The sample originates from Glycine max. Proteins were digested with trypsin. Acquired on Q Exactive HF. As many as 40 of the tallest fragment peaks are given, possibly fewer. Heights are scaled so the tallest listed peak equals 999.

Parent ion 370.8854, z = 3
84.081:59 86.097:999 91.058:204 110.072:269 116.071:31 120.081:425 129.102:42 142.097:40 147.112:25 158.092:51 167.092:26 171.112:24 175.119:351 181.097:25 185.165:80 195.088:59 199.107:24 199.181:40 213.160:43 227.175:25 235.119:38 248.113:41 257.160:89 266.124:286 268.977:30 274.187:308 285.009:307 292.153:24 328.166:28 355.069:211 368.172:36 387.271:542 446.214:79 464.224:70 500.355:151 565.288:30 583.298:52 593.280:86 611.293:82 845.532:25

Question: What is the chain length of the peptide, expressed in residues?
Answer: 10 residues.

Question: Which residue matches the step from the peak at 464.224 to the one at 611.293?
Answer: Here the gap is 147.069, a match for phenylalanine (F) with its residue mass of 147.068.

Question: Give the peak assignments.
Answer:
- y1 +R, 175.119
- y2 +V, 274.187
- y3 +L, 387.271
- y4 +L, 500.355
- b3 +AGH, 266.124
- b5 +PT, 464.224
- b6 +F, 611.293
- y1-17, 158.092
- y2-17, 257.160
- b3-18, 248.113
- b5-18, 446.214
- b6-18, 593.280
- a6, 583.298
- int GH-28, 167.092
- int PT-28, 171.112
- int PT-18, 181.097
- int LV-28, 185.165
- int GH, 195.088
- int PT, 199.107
- int LL-28, 199.181
- int LV, 213.160
- int LL, 227.175
- int HP, 235.119
- Imm-L/I, 86.097
- Imm-H, 110.072
- Imm-F, 120.081

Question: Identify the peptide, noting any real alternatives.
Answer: AGHPTFLLVR [0.99]